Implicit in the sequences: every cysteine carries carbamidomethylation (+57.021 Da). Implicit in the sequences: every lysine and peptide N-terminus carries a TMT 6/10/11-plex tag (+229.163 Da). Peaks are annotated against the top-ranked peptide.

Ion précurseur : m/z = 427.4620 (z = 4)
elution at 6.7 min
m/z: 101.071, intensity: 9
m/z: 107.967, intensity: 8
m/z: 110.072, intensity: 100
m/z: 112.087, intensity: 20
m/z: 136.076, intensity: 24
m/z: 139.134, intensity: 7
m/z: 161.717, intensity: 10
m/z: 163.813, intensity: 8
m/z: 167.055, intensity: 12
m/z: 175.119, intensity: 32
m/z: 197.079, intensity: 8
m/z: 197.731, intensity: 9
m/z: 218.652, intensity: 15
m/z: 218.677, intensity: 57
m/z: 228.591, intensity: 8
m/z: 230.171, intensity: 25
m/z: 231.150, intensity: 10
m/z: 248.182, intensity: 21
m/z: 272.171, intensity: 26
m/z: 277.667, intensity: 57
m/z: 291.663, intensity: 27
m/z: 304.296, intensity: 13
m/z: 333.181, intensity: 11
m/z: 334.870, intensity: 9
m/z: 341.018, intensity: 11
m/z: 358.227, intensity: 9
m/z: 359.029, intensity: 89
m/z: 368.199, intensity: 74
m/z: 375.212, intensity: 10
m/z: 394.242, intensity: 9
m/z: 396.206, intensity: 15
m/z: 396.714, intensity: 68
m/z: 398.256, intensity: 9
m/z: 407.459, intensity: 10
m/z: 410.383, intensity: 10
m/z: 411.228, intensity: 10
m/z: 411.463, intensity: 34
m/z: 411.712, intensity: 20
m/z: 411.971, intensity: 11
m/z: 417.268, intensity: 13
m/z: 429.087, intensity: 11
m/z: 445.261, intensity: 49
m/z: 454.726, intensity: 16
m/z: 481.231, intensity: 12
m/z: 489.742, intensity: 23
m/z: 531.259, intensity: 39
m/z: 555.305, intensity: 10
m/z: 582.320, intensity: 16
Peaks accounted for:
101.071	imm(Q)
110.072	imm(H)
112.087	imm(R-NH3)
136.076	imm(Y)
175.119	y1
230.171	cleaved tag
272.171	y2
291.663	b4++
358.227	b2
368.199	y6++
411.463	precursor-CH4SO++++
411.712	precursor-CH4SO++++ 13C
417.268	a3
445.261	b3
481.231	y8-NH3++
489.742	y8++
555.305	y5-NH3
582.320	b4
Proposed sequence: AGSHM[+15.9949]QDYGSRPR
Posterior probability: 99%
Precursor mass error: +1.8 ppm | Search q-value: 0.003 | Species: Rattus norvegicus | Neutral mass: 1705.819 Da | Residues the ladder does not order: A1-G2, Q6-D7, Y8-R11

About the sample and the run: The sample derives from Rattus norvegicus. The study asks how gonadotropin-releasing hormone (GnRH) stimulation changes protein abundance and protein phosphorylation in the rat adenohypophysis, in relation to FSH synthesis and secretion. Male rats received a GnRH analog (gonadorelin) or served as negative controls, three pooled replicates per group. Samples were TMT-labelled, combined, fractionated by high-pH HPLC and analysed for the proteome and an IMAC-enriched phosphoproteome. Sample conditions: material: adenohypophysis; multiplexed conditions: negative control and GnRH (gonadorelin) treated. The enzyme used for digestion was trypsin. Spectra were recorded on Q Exactive HF using HCD fragmentation.